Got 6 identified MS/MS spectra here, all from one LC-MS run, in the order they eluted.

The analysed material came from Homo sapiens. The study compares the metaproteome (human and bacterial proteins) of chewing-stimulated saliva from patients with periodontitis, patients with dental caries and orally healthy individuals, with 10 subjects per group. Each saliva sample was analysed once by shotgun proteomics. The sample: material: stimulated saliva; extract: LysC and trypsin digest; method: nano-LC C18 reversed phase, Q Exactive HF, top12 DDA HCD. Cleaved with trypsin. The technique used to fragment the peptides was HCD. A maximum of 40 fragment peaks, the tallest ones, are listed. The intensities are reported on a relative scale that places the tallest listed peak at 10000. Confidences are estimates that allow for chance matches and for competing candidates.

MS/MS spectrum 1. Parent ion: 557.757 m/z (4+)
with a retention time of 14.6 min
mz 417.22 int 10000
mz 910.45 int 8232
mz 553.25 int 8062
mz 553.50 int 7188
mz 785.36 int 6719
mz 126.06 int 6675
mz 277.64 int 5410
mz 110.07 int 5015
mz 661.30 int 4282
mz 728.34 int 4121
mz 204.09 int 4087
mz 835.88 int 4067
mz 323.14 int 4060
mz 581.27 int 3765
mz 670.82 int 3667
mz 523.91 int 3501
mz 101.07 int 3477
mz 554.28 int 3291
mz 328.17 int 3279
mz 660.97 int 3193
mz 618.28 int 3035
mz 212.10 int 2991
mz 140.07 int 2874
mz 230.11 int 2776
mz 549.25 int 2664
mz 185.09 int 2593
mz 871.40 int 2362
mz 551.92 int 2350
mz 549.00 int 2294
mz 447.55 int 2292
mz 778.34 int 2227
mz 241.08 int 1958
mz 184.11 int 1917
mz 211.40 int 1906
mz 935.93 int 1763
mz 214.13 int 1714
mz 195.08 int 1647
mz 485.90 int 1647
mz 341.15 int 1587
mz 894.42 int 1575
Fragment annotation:
y4	417.22
y5 +H	554.28
y5 2+	277.64
y6 2+ +T	328.17
y12 2+	670.82
y12 3+	447.55
y13 2+ +D	728.34
y13 3+	485.90
y14 2+ +N	785.36
y14 3+	523.91
y15 2+ +T	835.88
y16 2+ +A	871.40
y16 3+	581.27
y17 2+ +E	935.93
b2 +QT	230.11
y2-H2O	214.13
b2-H2O	212.10
b3-NH3	341.15
b14-H2O 2+	778.34
a1	101.07
prec-H2O 4+	553.25
prec-NH3 4+	553.50
imm(H)	110.07
Peptide matches:
  QTQEATNDQNRGTETHGQGR [high, 99%]
Chemical formula: C85H138N34O37
Calculated mass: 2226.9962 Da
Explained intensity: 62%
Organism: Homo sapiens

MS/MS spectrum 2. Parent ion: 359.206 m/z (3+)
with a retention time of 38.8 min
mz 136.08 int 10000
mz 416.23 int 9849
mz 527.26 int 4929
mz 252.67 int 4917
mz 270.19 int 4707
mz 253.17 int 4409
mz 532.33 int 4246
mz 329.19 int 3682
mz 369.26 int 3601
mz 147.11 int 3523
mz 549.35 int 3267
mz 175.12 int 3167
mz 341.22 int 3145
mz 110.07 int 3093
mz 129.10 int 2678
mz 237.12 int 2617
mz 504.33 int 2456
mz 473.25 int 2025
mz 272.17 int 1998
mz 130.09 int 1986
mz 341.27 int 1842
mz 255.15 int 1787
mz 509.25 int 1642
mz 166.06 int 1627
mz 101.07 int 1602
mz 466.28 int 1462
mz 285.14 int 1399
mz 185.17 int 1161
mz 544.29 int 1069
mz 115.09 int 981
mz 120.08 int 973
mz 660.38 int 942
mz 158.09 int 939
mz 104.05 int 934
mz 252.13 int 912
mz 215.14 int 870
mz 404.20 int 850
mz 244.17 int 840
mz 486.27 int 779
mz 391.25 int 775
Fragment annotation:
y1 +R	175.12
y2 +P	272.17
y3 +G	329.19
y4 +S	416.23
y5 +Q	544.29
b2 +LR	270.19
b3 +V	369.26
b4 +Y	532.33
b5 +Q	660.38
y1-NH3	158.09
y2-NH3	255.15
y5-NH3	527.26
y8-NH3 2+	473.25
b2-NH3	253.17
a3	341.27
a4	504.33
imm(Q)	101.07
imm(Y)	136.08
Peptide matches:
  LRVYQSGPR [high, 99%]
Chemical formula: C47H78N16O13
Calculated mass: 1074.5934 Da
Explained intensity: 61%
Organism: Homo sapiens

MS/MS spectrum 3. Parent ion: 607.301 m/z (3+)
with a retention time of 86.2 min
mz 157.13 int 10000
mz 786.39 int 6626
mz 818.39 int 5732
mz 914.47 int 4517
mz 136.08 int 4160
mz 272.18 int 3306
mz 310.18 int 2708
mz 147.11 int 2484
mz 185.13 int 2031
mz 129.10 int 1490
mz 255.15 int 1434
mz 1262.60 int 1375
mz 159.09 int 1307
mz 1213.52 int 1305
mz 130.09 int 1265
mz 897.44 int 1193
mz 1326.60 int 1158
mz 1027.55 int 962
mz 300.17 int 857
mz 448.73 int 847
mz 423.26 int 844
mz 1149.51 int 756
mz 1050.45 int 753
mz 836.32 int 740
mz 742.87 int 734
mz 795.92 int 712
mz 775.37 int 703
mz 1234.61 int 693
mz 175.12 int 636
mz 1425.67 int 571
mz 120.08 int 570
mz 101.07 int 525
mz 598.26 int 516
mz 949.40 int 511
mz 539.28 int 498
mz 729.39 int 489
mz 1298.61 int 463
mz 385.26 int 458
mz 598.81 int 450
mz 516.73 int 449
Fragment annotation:
y1 +K	147.11
y2 +Y	310.18
y3 +L	423.26
y13 2+	818.39
b2 +AI	185.13
y1-H2O	129.10
y1-NH3	130.09
y13-CH4SO 2+	786.39
a2	157.13
imm(Y)	136.08
Peptide matches:
  AISSNM(+15.99)REDITYLYK [fairly high, 90%]
Chemical formula: C79H126N20O27S
Calculated mass: 1818.8822 Da
Explained intensity: 56%
Organism: Homo sapiens

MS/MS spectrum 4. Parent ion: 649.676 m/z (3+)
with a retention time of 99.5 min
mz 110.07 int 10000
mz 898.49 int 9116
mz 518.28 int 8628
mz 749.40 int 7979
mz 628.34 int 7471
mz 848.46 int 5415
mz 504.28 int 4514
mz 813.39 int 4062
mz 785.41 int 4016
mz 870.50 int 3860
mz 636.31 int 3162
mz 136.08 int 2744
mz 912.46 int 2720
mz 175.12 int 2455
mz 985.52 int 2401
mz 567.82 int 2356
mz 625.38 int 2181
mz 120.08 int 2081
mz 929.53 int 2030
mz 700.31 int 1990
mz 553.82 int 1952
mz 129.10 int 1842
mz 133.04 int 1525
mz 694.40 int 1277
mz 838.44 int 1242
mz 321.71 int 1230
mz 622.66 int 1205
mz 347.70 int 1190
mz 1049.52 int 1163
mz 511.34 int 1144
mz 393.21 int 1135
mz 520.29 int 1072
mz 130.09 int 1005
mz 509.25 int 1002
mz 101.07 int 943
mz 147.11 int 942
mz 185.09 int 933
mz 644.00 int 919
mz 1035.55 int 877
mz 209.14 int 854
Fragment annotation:
y1 +R	175.12
y5	700.31
y6 +I	813.39
y7 +V	912.46
y8 +H	1049.52
b4	511.34
b5 +N	625.38
b6 +C(+57.02)	785.41
b6 2+	393.21
b7 +L	898.49
b8 +H	1035.55
b8 2+	518.28
b9 2+ +V	567.82
y5-CH4SO	636.31
y6-CH4SO	749.40
y7-CH4SO	848.46
y8-CH4SO	985.52
a7	870.50
prec-CH4SO 3+	628.34
prec-NH3 3+	644.00
imm(Q)	101.07
imm(H)	110.07
imm(C(cam))	133.04
imm(Y)	136.08
Peptide matches:
  RQLLNC(+57.02)LHVITM(+15.99)YNR [high, 99%]
Chemical formula: C83H139N27O23S2
Calculated mass: 1945.9979 Da
Explained intensity: 78%
Organism: Homo sapiens

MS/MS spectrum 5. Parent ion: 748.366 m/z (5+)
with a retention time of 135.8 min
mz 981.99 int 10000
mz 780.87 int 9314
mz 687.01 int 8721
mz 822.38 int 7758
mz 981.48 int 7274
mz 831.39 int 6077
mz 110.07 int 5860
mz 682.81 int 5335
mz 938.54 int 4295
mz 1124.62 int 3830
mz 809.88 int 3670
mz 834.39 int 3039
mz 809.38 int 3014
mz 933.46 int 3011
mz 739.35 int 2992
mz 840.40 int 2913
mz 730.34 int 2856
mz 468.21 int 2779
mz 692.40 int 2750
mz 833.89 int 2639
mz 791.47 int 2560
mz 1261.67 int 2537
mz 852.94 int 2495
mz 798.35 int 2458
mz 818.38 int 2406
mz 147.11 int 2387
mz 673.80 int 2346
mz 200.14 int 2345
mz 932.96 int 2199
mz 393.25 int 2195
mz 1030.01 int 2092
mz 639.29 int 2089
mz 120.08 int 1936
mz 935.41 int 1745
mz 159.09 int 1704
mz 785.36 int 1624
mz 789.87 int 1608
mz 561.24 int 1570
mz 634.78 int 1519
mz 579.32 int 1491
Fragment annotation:
y1 +K	147.11
y3 +FV	393.25
y5 +AD	579.32
y6 +L	692.40
y7 +V	791.47
y8 +F	938.54
y9 +W	1124.62
y10 +H	1261.67
y14 2+	852.94
y15 2+ +C(+57.02)	932.96
y16 2+ +P	981.48
y17 2+ +P	1030.01
y17 3+	687.01
b10 2+	639.29
b11 2+ +S	682.81
b12 2+ +L	739.35
b13 2+ +T	789.87
b14 2+ +T	840.40
b11-H2O 2+	673.80
b12-H2O 2+	730.34
b13-H2O 2+	780.87
b14-H2O 2+	831.39
a2	200.14
imm(H)	110.07
imm(F)	120.08
imm(W)	159.09
y15 2+ iso1	933.46
y16 2+ iso1	981.99
Peptide matches:
  NLQHYYTYHGSLTTPPC(+57.02)TENVHWFVLADFVK [high, 99%]
Chemical formula: C174H245N43O48S
Calculated mass: 3736.7773 Da
Explained intensity: 75%
Organism: Homo sapiens

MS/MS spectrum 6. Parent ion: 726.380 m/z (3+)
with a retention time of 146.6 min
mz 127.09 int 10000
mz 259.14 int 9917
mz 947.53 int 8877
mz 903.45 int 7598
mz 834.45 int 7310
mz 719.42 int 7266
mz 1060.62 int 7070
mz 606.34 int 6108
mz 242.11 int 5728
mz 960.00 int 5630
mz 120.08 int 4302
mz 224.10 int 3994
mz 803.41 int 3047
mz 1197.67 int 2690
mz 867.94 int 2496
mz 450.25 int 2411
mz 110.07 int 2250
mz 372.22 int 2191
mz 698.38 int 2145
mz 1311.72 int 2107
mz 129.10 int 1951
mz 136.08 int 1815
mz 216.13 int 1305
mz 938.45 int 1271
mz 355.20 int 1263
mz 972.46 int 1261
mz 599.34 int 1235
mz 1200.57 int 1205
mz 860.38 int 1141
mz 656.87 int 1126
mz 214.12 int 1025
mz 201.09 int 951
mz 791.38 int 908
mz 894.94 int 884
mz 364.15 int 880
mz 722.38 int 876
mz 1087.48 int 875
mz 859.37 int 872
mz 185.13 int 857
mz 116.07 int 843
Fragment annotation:
y4	450.25
y6 +GV	606.34
y7 +I	719.42
y8 +D	834.45
y9 +I	947.53
y10 +L	1060.62
y11 +H	1197.67
y11 2+	599.34
y12 +N	1311.72
y14 2+ +YM	803.41
y15 2+ +E	867.94
y16 2+ +A	903.45
y17 2+ +I	960.00
b2 +(+43.01)-SK	259.14
b3 +I	372.22
y16-NH3 2+	894.94
b2-NH3	242.11
b3-NH3	355.20
internal IA	185.13
internal AE	201.09
internal AEY	364.15
imm(H)	110.07
imm(F)	120.08
imm(Y)	136.08
Peptide matches:
  (+43.01)-SKIAEYMNHLIDIGVAGFR [fairly high, 95%]
Chemical formula: C97H153N27O28S
Calculated mass: 2176.1099 Da
Explained intensity: 75%